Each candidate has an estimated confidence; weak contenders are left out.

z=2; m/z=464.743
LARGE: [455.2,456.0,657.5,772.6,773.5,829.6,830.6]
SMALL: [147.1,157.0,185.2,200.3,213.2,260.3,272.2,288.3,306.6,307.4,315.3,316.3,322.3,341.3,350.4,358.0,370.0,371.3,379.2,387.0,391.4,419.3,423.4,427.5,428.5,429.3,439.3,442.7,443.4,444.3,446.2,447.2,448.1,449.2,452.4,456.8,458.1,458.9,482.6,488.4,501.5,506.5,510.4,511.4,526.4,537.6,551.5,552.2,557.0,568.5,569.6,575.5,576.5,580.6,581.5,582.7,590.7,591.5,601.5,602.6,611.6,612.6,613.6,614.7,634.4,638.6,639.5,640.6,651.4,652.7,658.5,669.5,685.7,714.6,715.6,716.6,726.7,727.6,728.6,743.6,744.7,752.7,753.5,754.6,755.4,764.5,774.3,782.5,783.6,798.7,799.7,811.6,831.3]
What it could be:
1. VGDFSYLK (prob. 99%)
Mods: none; Theoretical neutral mass: 927.4702 Da; Bond coverage: 7 of 7; From protein: Uncharacterized protein (SELMODRAFT_111807, D8S9D1); Protein positions: 142-149; Neutral mass: 927.471 Da; Order not shown by the fragments: none
Identified fragments: 260.3 y2 | 272.2 b3 | 419.3 b4 | 423.4 y3 | 456.0 precursor-H2O++ | 488.4 b5-H2O | 506.5 b5 | 510.4 y4 | 511.4 y4 M+1 | 639.5 y5-H2O | 657.5 y5 | 658.5 y5 M+1 | 669.5 b6 | 764.5 b7-H2O | 772.6 y6 | 773.5 y6 M+1 | 782.5 b7 | 783.6 b7 M+1 | 829.6 y7 | 830.6 y7 M+1

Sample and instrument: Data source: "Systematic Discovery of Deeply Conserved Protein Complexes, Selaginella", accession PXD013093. The material is from Selaginella moellendorffii. Sample details: run type: fraction series; material: green tissue; extract: native protein extract, size exclusion chromatography; fraction: SEC fraction 23. Peptides were produced with trypsin as the protease. Source instrument: Orbitrap Fusion Lumos. MS2 resolution: low (0.5 m/z tolerance).